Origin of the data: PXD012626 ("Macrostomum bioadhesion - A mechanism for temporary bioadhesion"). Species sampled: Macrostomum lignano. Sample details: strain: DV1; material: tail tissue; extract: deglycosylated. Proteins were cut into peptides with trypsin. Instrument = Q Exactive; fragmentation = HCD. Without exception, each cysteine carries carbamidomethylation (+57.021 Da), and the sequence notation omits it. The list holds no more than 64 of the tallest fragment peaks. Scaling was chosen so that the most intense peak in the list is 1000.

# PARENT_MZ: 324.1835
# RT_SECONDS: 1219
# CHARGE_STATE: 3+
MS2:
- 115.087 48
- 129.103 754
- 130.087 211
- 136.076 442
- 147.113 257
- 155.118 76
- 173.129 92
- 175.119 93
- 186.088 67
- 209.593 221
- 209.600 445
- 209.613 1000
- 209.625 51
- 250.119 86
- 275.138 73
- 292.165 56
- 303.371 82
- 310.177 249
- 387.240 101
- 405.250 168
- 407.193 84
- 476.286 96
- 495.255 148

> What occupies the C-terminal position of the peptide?
Lysine (K)

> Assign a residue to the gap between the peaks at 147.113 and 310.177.
Difference 163.064, in line with tyrosine (Y) (residue mass 163.063).

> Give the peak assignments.
y1 +K 147.113 | y2 +Y 310.177 | y4 +AN 495.255 | b2 +KY 292.165 | b3 +I 405.250 | b4 +A 476.286 | y1-H2O 129.103 | y1-NH3 130.087 | y3-NH3 407.193 | b2-NH3 275.138 | b3-H2O 387.240 | imm(Y) 136.076

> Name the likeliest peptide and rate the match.
KYIAANYK
Confidence in the match: 0.99
Other candidates: none close

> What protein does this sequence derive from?
H15 domain-containing protein (BOX15_Mlig032874g1, A0A267F8I0), residues 75 to 82 (shared; other genes: 2).

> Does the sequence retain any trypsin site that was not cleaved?
Cleavage did not occur after K1; the total is 1.

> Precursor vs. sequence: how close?
The theoretical m/z is 324.1834, which gives an error of +0.3 ppm.

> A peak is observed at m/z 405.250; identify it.
m/z 405.250 is due to b3, that is, the first 3 residues (KYI), charge 1+.